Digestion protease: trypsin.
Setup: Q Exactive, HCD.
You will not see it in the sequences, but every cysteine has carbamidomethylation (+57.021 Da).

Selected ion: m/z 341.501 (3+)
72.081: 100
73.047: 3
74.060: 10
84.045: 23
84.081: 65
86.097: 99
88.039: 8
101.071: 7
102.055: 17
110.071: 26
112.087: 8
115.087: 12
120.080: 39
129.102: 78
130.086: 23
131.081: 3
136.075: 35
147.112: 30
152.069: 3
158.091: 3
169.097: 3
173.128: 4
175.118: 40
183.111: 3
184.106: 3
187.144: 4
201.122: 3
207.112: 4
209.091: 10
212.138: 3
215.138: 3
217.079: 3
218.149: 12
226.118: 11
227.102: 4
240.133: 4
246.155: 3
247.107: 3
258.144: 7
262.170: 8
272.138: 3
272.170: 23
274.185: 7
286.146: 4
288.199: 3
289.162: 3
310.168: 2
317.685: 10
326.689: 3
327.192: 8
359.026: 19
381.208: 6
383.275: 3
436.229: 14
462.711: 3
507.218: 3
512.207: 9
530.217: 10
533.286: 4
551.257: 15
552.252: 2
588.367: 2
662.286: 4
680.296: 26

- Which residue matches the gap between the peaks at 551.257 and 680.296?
  gap=129.039; residue=glutamate (E); residue mass=129.043

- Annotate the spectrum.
  y(1)+ 175.118
y(2)+ 289.162
y(3)+ 436.229
y(4)+ 551.257
y(5)+ 680.296
y(1)-NH3+ 158.091
y(5)-H2O+ 662.286
Imm-V 72.081
Imm-E-H2O 84.045
Imm-K-NH3 84.081
Imm-D 88.039
Imm-E 102.055
Imm-R-NH3 112.087
Imm-F 120.080

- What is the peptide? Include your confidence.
  VDKEDFNR (almost certain)

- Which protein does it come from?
  Rap guanine nucleotide exchange factor 4 (Rapgef4, Q9EQZ6), residues 448 to 455.

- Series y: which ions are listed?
  y1, y2, y3, y4 and y5.